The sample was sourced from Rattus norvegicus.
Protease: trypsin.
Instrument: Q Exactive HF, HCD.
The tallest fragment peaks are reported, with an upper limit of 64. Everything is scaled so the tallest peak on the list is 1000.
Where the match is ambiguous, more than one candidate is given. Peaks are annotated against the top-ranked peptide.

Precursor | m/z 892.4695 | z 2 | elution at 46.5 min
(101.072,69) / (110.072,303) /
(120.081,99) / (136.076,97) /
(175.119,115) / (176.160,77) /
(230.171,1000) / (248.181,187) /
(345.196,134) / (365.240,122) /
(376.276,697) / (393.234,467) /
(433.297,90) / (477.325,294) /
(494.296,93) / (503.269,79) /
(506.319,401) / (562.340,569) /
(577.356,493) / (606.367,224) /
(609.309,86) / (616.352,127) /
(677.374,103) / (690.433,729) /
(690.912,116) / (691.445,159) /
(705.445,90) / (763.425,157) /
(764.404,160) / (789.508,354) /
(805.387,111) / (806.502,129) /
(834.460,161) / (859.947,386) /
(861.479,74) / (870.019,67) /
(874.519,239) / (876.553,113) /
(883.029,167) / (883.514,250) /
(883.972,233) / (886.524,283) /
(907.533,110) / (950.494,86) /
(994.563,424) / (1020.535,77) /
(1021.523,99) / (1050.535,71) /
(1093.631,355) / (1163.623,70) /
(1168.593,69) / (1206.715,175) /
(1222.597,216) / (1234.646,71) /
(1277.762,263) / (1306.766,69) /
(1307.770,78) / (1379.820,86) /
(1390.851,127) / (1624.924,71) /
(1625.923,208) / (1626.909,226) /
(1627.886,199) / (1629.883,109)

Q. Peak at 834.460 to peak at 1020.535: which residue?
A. The observed gap, 186.075, agrees with the residue mass of tryptophan (W), 186.079.

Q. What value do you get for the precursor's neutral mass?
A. Taking the proton mass 1.00728 off the m/z and then multiplying by 2 gives 1782.924 Da.

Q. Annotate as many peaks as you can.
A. 376.276 is y1+; 562.340 is y3+; 677.374 is y4+; 764.404 is y5+; 950.494 is y6+; 1021.523 is y7+; 1168.593 is y8+; 345.196 is b1+; 503.269 is b3+; 616.352 is b4+; 763.425 is b5+; 834.460 is b6+; 1020.535 is b7+; 1222.597 is b9+; 120.081 is immonium F; 230.171 is tag ion

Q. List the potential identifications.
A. (tmt)-DGTLFAWSN(deam)GEK(tmt)
Posterior probability: 99%

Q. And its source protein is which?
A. Eukaryotic translation initiation factor 2A (Eif2a, A0A8I6GH40), residues 55 to 66.

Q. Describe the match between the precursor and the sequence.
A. With a calculated m/z of 892.4670, the error comes to +2.8 ppm.

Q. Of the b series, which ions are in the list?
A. b1, b3, b4, b5, b6, b7 and b9.